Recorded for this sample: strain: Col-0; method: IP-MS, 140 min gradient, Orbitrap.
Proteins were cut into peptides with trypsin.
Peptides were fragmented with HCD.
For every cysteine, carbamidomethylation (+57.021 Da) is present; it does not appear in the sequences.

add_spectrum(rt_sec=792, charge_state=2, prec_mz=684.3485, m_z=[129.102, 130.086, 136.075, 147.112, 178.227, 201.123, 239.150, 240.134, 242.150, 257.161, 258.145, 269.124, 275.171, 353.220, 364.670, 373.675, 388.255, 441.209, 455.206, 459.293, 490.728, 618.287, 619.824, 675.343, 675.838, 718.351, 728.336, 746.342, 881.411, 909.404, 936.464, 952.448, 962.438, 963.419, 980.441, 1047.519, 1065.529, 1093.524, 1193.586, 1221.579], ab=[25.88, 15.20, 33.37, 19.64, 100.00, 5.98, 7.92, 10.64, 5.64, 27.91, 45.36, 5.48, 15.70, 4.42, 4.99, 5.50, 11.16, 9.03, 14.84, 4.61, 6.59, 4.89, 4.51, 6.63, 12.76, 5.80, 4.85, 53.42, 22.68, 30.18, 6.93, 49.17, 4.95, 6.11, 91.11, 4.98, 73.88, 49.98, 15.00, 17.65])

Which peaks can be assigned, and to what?
147.112: y1 +K; 275.171: y2 +Q; 388.255: y3 +I; 459.293: y4 +A; 619.824: y11(2+); 618.287: b6; 746.342: b7 +Q; 373.675: b7(2+); 909.404: b8 +Y; 455.206: b8(2+); 980.441: b9 +A; 490.728: b9(2+); 1093.524: b10 +I; 1221.579: b11 +Q; 129.102: y1-H2O; 130.086: y1-NH3; 257.161: y2-H2O; 258.145: y2-NH3; 1065.529: y10-NH3; 269.124: b2-NH3; 728.336: b7-H2O; 364.670: b7-H2O(2+); 962.438: b9-H2O; 963.419: b9-NH3; 718.351: a7; 881.411: a8; 952.448: a9; 1193.586: a11; 675.343: p-H2O(2+); 675.838: p-NH3(2+); 242.150: internal IQ; 136.075: Imm-Y

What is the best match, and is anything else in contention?
ERTGSSQYAIQK (confidence 99%)

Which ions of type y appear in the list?
y1, y2, y3, y4 and y11.

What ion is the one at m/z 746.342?
What appears at m/z 746.342 is b7, namely the first 7 residues (ERTGSSQ), charge 1+.

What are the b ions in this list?
b6, b7, b8, b9, b10 and b11.